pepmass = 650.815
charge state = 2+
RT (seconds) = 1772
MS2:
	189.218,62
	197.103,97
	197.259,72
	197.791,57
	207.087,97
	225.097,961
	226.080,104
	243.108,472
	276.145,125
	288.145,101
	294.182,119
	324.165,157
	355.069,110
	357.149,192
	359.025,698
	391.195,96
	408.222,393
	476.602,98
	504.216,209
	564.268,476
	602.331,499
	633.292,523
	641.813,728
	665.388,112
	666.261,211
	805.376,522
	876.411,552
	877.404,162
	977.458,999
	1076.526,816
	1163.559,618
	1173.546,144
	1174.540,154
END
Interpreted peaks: 805.376 (y8) | 876.411 (y9 +A) | 977.458 (y10 +T) | 1076.526 (y11 +V) | 1163.559 (y12 +S) | 225.097 (b2 +HS) | 324.165 (b3 +V) | 207.087 (b2-H2O) | 197.103 (a2) | 641.813 (prec-H2O²⁺)
Top candidate: HSVTAGSAEAQSR
Certainty: 0.90
Modified residues: none
Chemical formula: C51H85N19O21
Calculated mass: 1299.6167 Da
Intensity explained: 52%
Order taken from the database: G6-R13

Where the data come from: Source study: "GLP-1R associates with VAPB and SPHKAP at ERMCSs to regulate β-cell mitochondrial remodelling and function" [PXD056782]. The sample derives from Rattus norvegicus. Sample details: material: beta cell line (insulinoma cells); extract: anti-FLAG co-immunoprecipitate, on-bead tryptic digest. Digestion protease: trypsin. The measurements used Q Exactive as the mass spectrometer and HCD for fragmentation.